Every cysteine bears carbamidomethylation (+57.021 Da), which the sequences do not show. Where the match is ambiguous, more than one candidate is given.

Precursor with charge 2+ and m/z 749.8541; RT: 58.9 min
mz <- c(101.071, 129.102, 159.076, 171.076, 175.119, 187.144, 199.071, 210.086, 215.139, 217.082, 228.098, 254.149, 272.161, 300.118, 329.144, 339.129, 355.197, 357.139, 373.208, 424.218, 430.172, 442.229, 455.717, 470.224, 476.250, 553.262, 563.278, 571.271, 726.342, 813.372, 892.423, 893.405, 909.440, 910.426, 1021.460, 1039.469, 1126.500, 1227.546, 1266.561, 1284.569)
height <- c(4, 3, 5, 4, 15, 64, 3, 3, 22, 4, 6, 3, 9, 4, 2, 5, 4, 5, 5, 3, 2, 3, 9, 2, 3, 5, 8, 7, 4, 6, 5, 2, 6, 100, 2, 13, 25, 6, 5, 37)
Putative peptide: TLGTSEPSYSSVN[+0.9840]R, probability 0.98
Modifications: deamidation on N13
Precursor error: -0.7 ppm
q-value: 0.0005
Ions assigned: {"910.426": "y8", "187.144": "a2", "1284.569": "y12", "1126.500": "y10", "215.139": "b2", "175.119": "y1", "1039.469": "y9", "455.717": "y8²⁺", "272.161": "b3", "563.278": "y5", "571.271": "b6-H2O", "1227.546": "y11", "813.372": "y7", "159.076": "int GT", "1266.561": "y12-H2O", "373.208": "b4", "892.423": "y8-H2O", "726.342": "y6", "355.197": "b4-H2O", "217.082": "int SE", "199.071": "int SE-H2O", "254.149": "b3-H2O", "442.229": "b5-H2O", "476.250": "y4", "893.405": "y8-NH3", "1021.460": "y9-H2O"}

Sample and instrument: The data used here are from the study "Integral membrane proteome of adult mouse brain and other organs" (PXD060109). The sample was prepared from Mus musculus. Conditions of this sample: genotype: wild type; material: bladder; extract: integral membrane fraction (carbonate-extracted); time: adult. The digest was prepared with trypsin.